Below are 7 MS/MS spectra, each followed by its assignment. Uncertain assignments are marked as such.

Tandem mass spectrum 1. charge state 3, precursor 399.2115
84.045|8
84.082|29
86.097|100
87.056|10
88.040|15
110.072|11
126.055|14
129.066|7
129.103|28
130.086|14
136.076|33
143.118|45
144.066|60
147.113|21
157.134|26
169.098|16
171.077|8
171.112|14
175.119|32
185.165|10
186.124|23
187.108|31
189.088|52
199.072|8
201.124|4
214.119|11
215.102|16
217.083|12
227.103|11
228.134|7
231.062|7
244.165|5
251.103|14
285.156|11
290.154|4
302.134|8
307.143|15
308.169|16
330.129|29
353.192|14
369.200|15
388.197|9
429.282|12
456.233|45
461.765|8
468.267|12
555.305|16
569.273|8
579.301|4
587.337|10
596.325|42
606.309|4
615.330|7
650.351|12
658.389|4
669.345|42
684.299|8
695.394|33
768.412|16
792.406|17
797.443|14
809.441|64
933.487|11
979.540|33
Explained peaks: y1 +R at 175.119; y3 +H[+57.0215]V at 468.267; y4 +Q at 596.325; y5 +V at 695.394; y6 +N at 809.441; y7(2+) +L at 461.765; y8 +G at 979.540; b2 +DT at 217.083; y4-NH3 at 579.301; y4-NH3(2+) at 290.154; y6-NH3 at 792.406; b2-H2O at 199.072; a1 at 88.040; a2 at 189.088; int GLN at 285.156; imm(Q-NH3) at 84.045; imm(L/I) at 86.097; imm(N) at 87.056; imm(H) at 110.072
Plausible peptides:
#1 DTGLNVQH[+57.0215]VR	0.75
#2 none of these	0.25
Neutral mass: 1194.613 Da

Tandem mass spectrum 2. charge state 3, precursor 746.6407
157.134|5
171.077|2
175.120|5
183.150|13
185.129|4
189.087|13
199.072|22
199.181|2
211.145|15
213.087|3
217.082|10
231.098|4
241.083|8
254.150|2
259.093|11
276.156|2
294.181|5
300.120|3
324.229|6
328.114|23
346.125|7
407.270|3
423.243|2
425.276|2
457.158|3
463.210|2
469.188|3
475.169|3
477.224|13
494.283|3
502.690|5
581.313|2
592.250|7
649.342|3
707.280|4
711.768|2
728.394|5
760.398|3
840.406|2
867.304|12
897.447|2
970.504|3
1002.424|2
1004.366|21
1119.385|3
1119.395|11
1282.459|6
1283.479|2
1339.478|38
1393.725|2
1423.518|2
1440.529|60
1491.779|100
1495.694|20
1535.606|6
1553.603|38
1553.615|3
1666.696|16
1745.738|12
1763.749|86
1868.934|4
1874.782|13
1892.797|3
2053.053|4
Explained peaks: y1 +R at 175.120; y3 +C[+71.0371]Q at 477.224; y4 +D at 592.250; y5 +D at 707.280; y6 +C[+57.0215] at 867.304; y7 +H at 1004.366; y7(2+) at 502.690; y8 +D at 1119.395; y9 +Y at 1282.459; y10 +G at 1339.478; y11 +T at 1440.529; y12 +L at 1553.615; y13 +L at 1666.696; y14 +P at 1763.749; y15 +E at 1892.797; b2 +DT at 217.082; b3 +E at 346.125; b4 +E at 475.169; y11-H2O(2+) at 711.768; y12-H2O at 1535.606; y14-H2O at 1745.738; y15-H2O at 1874.782; y16-H2O(2+) at 1002.424; b2-H2O at 199.072; b3-H2O at 328.114; b4-H2O at 457.158; a2 at 189.087; int PL-CO at 183.150; int PL at 211.145; int TE-H2O at 213.087; int TE at 231.098; int EE-H2O at 241.083; int EE at 259.093; int PLL at 324.229; int PLLT at 425.276
Plausible peptides:
#1 DTEEPLLTGYDHC[+57.0215]DDC[+71.0371]QR	0.75
#2 none of these	0.25
Neutral mass: 2236.900 Da

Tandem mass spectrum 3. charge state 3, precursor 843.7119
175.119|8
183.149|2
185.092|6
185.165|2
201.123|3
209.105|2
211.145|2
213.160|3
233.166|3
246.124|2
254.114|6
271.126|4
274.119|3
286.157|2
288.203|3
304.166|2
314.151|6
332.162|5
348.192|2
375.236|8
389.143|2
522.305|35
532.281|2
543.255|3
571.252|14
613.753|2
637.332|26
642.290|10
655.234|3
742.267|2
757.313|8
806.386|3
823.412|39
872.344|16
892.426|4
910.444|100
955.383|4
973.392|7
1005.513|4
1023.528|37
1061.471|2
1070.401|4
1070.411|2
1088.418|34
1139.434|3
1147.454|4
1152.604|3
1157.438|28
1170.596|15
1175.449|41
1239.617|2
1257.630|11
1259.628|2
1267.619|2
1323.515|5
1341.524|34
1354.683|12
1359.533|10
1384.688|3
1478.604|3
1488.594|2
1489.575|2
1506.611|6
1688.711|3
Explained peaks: y1 +R at 175.119; y2 +L at 288.203; y3 +S at 375.236; y4 +F at 522.305; y5 +D at 637.332; y6 +W at 823.412; y7 +S at 910.444; y8 +L at 1023.528; y9 +F at 1170.596; y10 +S at 1257.630; y11 +P at 1354.683; b2 +[+27.9949]-IE at 271.126; b4 +YH at 571.252; b5 +A at 642.290; b6 +D at 757.313; b7 +D at 872.344; b8 +T at 973.392; b9 +D at 1088.418; b10 +S at 1175.449; b12 +PS at 1359.533; b13 +F at 1506.611; y6-NH3 at 806.386; y7-H2O at 892.426; y8-H2O at 1005.513; y10-H2O at 1239.617; b8-H2O at 955.383; b9-H2O at 1070.401; b10-H2O at 1157.438; b12-H2O at 1341.524; b13-H2O at 1488.594; b15-H2O at 1688.711; a4 at 543.255; a10 at 1147.454; a13 at 1478.604; int SP at 185.092; int LS at 201.123; int HA at 209.105; int SW-CO at 246.124; int SW at 274.119; int PSF-H2O at 314.151; int PSF at 332.162; int SFL at 348.192; int SWD at 389.143; int PSFLS at 532.281
Plausible peptides:
#1 [+27.9949]-IEYHADDTDSPSFLSWDFSLR	0.80
#2 none of these	0.20
Neutral mass: 2528.114 Da

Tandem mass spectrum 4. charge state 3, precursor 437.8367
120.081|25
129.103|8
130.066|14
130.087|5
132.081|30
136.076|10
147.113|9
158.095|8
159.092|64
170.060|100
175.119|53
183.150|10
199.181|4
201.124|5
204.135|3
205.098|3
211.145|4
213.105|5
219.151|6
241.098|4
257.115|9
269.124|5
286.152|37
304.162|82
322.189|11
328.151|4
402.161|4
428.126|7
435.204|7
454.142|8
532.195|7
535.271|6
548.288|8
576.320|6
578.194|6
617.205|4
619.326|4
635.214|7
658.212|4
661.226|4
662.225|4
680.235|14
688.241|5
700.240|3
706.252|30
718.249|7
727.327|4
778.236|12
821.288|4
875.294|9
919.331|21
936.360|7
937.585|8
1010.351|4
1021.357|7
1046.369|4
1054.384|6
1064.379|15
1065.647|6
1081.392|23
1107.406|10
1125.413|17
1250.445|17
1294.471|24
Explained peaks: y1 +R at 175.119; y2 +E at 304.162; y5 +FGD[+37.9469] at 661.226; y8 +YET at 1054.384; y9 +A at 1125.413; y1-NH3 at 158.095; y2-H2O at 286.152; y9-H2O at 1107.406; imm(F) at 120.081; imm(Y) at 136.076; imm(W) at 159.092
Plausible peptides:
#1 WAYETFGDER + a calcium ion in place of two protons (+37.947 Da) (site open)	0.90
Source protein: Biotin carboxylase (SMACR_09567, A0A8S8ZG96)
Neutral mass: 1310.488 Da

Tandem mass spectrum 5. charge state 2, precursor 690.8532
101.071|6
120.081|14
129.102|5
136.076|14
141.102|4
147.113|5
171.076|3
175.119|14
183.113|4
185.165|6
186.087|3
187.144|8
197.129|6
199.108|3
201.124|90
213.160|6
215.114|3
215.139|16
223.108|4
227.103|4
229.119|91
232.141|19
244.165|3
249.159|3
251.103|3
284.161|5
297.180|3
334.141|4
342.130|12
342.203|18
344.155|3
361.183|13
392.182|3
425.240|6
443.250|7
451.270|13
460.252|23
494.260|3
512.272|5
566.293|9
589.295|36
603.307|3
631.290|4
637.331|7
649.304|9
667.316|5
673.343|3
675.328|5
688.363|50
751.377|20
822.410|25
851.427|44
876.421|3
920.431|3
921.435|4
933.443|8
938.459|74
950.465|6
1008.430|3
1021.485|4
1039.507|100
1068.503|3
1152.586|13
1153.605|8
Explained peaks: y1 +R at 175.119; y2 +E[+57.0215] at 361.183; y3 +V at 460.252; y4 +E at 589.295; y5 +V at 688.363; y6 +Y at 851.427; y7 +S at 938.459; y8 +T at 1039.507; y9 +L at 1152.586; b2 +DL at 229.119; b3 +L at 342.203; b4 +T at 443.250; y2-NH3 at 344.155; y7-NH3 at 921.435; b4-H2O at 425.240; b5-H2O at 512.272; a2 at 201.124; int LT-CO at 187.144; int LT-H2O at 197.129; int LT at 215.139; int SY-CO at 223.108; int SY at 251.103; int YVE at 392.182; imm(Y) at 136.076
Plausible peptides:
#1 DLLTSYVEVE[+57.0215]R	0.60
#2 none of these	0.40
Neutral mass: 1379.692 Da

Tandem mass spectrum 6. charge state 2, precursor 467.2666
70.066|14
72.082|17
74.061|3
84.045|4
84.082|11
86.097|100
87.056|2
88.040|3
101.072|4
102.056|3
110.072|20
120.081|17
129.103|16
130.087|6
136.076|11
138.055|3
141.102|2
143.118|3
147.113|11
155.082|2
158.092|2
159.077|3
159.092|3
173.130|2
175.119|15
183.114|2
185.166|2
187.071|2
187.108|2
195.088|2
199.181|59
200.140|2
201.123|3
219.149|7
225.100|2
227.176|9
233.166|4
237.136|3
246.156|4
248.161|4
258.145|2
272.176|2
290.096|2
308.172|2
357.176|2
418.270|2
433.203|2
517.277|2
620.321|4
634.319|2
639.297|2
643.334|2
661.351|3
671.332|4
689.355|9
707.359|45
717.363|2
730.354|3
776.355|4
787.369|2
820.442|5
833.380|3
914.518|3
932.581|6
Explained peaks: y1 +K at 147.113; y2 +T at 248.161; y4 +IG at 418.270; y6 +SS[+27.9949] at 620.321; y7 +S at 707.359; y8 +I at 820.442; b2 +LI at 227.176; y1-H2O at 129.103; y1-NH3 at 130.087; y4-NH3(2+) at 201.123; y5-H2O(2+) at 258.145; a2 at 199.181; int GT at 159.077; int SSS[+27.9949] at 290.096; imm(T) at 74.061; imm(K-NH3) at 84.082; imm(L/I) at 86.097
Plausible peptides:
#1 LISSS[+27.9949]IGTK	0.45
#2 LISS[+27.9949]SIGTK	0.40
#3 none of these	0.15
Too few site-determining ions to place the modification firmly.
Source protein: T-complex protein 1 subunit gamma (SMACR_02519, A0A8S8ZL63)
Neutral mass: 932.519 Da

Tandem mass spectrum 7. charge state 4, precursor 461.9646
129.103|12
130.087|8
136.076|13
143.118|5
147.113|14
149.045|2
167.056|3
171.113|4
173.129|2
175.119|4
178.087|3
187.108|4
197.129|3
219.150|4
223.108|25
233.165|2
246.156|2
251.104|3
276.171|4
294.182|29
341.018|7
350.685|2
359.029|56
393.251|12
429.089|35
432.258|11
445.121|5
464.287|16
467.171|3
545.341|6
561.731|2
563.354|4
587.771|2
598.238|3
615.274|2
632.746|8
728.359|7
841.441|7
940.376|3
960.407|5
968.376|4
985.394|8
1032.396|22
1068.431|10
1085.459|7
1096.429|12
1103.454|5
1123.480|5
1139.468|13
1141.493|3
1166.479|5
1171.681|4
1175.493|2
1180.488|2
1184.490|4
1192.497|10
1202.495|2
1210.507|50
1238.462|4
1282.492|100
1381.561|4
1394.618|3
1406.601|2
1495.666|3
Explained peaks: no assignments
Plausible peptides: not identified
Neutral mass: 1843.829 Da

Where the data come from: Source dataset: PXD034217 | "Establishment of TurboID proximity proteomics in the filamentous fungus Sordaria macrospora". Material from Sordaria macrospora was analysed. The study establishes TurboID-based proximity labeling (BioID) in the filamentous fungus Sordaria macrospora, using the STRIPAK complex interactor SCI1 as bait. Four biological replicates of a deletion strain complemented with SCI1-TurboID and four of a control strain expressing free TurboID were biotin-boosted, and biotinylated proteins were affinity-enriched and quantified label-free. Peptides were generated by digestion with trypsin. The mass spectrometer was Q Exactive HF. Charge deconvolution was applied to those fragments whose charge was readable.